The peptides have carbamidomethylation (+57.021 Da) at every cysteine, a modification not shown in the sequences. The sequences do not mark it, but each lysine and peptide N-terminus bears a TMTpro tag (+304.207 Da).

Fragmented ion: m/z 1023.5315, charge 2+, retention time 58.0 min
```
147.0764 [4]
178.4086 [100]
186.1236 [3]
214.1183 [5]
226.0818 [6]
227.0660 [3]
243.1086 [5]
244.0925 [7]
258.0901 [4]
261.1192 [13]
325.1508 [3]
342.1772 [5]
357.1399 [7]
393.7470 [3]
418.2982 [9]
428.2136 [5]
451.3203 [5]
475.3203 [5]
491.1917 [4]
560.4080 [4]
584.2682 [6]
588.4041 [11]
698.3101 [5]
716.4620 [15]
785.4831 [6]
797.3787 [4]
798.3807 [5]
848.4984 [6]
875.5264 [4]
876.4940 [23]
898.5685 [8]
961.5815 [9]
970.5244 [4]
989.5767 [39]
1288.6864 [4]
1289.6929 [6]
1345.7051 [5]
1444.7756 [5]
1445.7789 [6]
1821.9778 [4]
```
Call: LGLQCLPSDGVQNVNQ (confidence 99%)
Elemental formula: C80[13C]7H145N23[15N]2O29S; Theoretical neutral mass: 2045.0536 Da; Error: -2.5 ppm; Share of listed intensity explained: 52%; Backbone bonds with an ion: 11 of 15; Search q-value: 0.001; From protein: Reduced folate transporter (SLC19A1, P41440); Organism: Homo sapiens; Precursor neutral mass: 2045.048 Da
Marked peaks: b6 989.58; b5 876.49; b4 716.46; y2 261.12; b3 588.40; b1 418.30; a6 961.58; int. PSDG 357.14; y2-NH3 244.09; int. PSDGVQ 584.27; b11 isotope 1445.78; a5 848.50; b9 isotope 1289.69; b2 475.32; y2-H2O 243.11; b11 1444.78; y3-H2O 342.18; b10 1345.71; b9 1288.69; a3 560.41; y1 147.08

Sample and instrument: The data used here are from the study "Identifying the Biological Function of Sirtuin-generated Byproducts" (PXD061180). Species of origin: Homo sapiens. Sample details: strain: HCT116; material: cell lysate; extract: soluble fraction after 48-58 °C heat gradient; multiplexed treatments: water control, O-acetyl-ADP-ribose, ADP-ribose, nicotinamide, NAD, AMP (1 mM each). Proteolysis: trypsin. Tandem mass spectra were obtained on Orbitrap Fusion Lumos by means of HCD fragmentation.